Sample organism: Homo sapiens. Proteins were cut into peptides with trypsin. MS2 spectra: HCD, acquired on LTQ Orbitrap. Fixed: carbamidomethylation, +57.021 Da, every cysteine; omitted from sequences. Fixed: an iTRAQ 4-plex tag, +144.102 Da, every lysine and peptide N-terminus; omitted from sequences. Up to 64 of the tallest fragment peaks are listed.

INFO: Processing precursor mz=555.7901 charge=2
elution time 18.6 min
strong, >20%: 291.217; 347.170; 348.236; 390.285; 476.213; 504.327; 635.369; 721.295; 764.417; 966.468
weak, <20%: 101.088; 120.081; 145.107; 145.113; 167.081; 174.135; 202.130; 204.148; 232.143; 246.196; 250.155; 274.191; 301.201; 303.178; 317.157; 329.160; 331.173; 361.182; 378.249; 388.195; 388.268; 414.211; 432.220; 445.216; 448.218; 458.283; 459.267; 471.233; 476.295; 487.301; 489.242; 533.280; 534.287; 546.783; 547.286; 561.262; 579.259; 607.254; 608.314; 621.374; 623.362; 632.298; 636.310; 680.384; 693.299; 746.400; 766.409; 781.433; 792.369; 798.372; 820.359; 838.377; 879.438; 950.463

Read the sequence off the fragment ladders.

Given a precursor m/z of 555.7901 and a charge of 2+, the neutral mass equals 1109.566 Da.

Start at 19.018 (water plus a proton) and follow the y series from the C-terminus:
y1 291.217: +272.199 = K(+144.10)
y2 390.285: +99.068 = V
y3 504.327: +114.042 = N
y4 635.369: +131.042 = M
y5 764.417: +129.048 = E
y6 879.438: +115.021 = D
Remaining mass between the last y ion and MH+: 231.13 = S with the terminal +144.10

b ions read from the N-terminal end; the starting point is a proton (1.007):
b1 232.143: +231.136 = S with the terminal +144.10
b2 347.170: +115.027 = D
b3 476.213: +129.043 = E
b4 607.254: +131.041 = M
b5 721.295: +114.041 = N
b6 820.359: +99.064 = V
The last b ion falls 272.20 short of MH+ minus water, which corresponds to K(+144.10)

Matched peptide: SDEMNVK. Calculated mass: 1109.563 Da.

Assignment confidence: 0.99
Annotated peaks:
- y1, 291.217
- y2, 390.285
- y3, 504.327
- y4, 635.369
- y5, 764.417
- y6, 879.438
- b1, 232.143
- b2, 347.170
- b3, 476.213
- b4, 607.254
- b5, 721.295
- b6, 820.359
- y1-NH3, 274.191
- y3-NH3, 487.301
- y5-H2O, 746.400
- b2-H2O, 329.160
- a1, 204.148
- a3, 448.218
- a4, 579.259
- a5, 693.299
- a6, 792.369
- p-H2O^2+, 546.783
- p-NH3^2+, 547.286